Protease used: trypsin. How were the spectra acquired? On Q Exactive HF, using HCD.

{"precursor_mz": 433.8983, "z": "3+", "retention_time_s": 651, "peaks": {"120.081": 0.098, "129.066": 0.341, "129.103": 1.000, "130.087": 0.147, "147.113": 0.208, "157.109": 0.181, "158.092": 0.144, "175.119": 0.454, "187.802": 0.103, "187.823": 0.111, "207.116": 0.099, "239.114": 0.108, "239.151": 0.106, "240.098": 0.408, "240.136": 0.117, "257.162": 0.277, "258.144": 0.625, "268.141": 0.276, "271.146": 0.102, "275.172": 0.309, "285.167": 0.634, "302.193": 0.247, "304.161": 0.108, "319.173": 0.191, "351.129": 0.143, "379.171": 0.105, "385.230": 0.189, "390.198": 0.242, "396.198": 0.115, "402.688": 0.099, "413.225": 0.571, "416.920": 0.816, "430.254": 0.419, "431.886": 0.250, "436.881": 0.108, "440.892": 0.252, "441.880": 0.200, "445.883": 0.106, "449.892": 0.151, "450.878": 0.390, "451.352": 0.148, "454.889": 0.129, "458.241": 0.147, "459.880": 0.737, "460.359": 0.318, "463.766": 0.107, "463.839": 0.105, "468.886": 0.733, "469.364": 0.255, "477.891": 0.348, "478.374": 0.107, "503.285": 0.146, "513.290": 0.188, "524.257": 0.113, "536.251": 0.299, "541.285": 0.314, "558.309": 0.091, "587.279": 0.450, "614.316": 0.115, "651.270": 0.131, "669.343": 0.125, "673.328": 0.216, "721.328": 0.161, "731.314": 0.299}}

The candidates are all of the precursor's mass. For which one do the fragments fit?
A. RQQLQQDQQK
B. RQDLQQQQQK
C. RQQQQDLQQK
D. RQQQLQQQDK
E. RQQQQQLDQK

The answer is E, RQQQQQLDQK. The number of matched b and y ions is 5 for A, 3 for B, 8 for C, 7 for D and 10 for E.

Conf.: 99%
What each peak is:
  129.10 y1-H2O
  130.09 y1-NH3
  147.11 y1
  207.12 b3²⁺
  257.16 y2-H2O
  258.14 y2-NH3
  268.14 b2-NH3
  271.15 b4²⁺
  275.17 y2
  285.17 b2
  385.23 a3
  390.20 y3
  396.20 b3-NH3
  413.23 b3
  503.29 y4
  513.29 a4
  524.26 b4-NH3
  541.29 b4
  614.32 y5-NH3
  669.34 b5